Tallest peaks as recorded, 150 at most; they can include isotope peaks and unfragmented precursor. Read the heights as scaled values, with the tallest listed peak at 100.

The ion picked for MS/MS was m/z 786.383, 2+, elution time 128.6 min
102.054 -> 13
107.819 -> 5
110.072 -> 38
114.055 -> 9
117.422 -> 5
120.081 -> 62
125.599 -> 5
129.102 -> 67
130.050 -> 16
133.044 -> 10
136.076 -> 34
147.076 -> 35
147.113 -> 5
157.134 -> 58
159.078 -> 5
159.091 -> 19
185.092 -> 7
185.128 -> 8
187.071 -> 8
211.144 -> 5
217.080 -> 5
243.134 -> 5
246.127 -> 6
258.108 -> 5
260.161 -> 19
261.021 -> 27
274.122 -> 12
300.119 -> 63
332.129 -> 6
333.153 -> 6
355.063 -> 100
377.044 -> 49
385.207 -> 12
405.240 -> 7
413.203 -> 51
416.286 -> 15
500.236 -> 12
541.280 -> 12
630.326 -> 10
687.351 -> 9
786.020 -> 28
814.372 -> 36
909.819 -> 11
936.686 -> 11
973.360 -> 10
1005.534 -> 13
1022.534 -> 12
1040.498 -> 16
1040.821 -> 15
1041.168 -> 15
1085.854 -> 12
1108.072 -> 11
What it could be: {"[+42.0106]-AADISQWAGPLC[+57.0215]LQ": "secure"}
PTMs: acetylation on the N-terminus and carbamidomethylation on C12; Theoretical neutral mass: 1570.7450 Da; Intensity explained: 30%; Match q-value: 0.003; Species: Mus musculus
Assignments:
147.076: y1
260.161: y2
630.326: y5
687.351: y6
114.055: b1
185.092: b2
300.119: b3
413.203: b4
500.236: b5
814.372: b7
130.050: y1-17
243.134: y2-17
385.207: a4
133.044: C(cam) immonium
159.091: W immonium

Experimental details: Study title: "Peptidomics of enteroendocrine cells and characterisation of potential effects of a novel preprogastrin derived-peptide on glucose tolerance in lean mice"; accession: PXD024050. Organism(s): Mus musculus. No protease digestion was performed before the peptides were measured. The instrument was Q Exactive.